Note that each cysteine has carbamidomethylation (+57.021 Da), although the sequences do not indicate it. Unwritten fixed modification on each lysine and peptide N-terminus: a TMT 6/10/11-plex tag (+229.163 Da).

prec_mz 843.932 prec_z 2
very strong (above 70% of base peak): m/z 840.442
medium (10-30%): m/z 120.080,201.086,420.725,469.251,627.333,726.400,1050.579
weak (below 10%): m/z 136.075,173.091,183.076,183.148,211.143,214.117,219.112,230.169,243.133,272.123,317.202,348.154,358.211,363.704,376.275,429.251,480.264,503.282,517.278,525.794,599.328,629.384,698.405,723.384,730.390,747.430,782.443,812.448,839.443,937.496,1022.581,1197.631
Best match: SYFVNPLFAEAEA
Chance of being right: 0.99
Mods: only the fixed ones
Calculated monoisotopic mass: 1685.8504 Da
Intensity explained: 73%
Bond coverage: 7 of 12
Taxon: Felis catus
Observed mass: 1685.849 Da
Explained peaks:
b5 840.442
b3 627.333
b4 726.400
y2-H2O 201.086
b7 1050.579
Imm-F 120.080
whole tag 230.169
int(PL-CO) 183.148
b2 480.264
int(VN) 214.117
b6 937.496
Imm-Y 136.075
a4 698.405
int(PL) 211.143
int(PLF) 358.211
a5 812.448
y3-H2O 272.123
a7 1022.581
b1 317.202
int(FAE) 348.154
int(PLFA) 429.251
int(FA) 219.112

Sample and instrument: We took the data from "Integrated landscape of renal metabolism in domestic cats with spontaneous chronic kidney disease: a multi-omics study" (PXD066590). The sample was sourced from Felis catus. Recorded for this sample: material: kidney cortex. Protease used: trypsin. Spectra were acquired on Orbitrap Fusion Lumos.